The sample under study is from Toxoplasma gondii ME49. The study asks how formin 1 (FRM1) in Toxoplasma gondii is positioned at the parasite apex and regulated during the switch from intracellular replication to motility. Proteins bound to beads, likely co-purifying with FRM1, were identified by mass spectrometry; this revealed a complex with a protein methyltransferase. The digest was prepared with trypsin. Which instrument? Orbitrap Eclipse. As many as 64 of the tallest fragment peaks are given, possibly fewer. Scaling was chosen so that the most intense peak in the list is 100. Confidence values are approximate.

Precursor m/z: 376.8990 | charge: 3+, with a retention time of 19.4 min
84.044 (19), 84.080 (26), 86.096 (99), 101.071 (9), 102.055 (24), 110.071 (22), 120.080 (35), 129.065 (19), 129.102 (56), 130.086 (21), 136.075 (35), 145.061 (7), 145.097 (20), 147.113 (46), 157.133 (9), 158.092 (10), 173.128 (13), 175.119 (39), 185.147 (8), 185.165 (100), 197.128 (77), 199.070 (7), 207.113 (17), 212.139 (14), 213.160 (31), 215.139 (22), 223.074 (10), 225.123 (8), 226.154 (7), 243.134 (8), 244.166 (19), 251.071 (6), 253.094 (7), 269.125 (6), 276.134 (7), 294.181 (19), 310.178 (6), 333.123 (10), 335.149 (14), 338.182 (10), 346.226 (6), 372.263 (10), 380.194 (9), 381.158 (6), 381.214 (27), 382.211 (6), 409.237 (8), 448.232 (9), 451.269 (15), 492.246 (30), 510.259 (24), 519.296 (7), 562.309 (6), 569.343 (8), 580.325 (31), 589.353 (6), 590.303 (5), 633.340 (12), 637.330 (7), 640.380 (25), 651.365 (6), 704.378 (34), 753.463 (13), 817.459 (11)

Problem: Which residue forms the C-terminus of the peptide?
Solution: Residue: lysine (K).

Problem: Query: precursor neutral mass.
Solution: 1127.675 Da; that is (m/z − 1.00728) times 3.

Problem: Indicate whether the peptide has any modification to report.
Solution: Yes: oxidation on M7.

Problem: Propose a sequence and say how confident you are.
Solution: VIVLANM[Oxidation]KPK (99%)

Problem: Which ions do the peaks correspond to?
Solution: [(84.080, "imm. K-NH3"), (86.096, "imm. L/I"), (129.102, "y1-H2O"), (130.086, "y1-NH3"), (147.113, "y1"), (185.165, "a2"), (213.160, "b2"), (226.154, "y2-H2O"), (244.166, "y2"), (333.123, "ANM[Oxidation] internal"), (372.263, "y3"), (409.237, "y7^2"), (519.296, "y4"), (569.343, "y5-CH4SO"), (633.340, "y5"), (640.380, "y6-CH4SO"), (704.378, "y6"), (753.463, "y7-CH4SO"), (817.459, "y7")]

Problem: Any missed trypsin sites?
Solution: Zero missed sites.

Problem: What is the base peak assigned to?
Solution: m/z 185.165 is identified as a2, representing the first 2 residues (VI), charge 1+, minus CO.

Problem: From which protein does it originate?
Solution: tRNA binding domain-containing protein (TGME49_223140, S8FEB0), residues 364 to 373.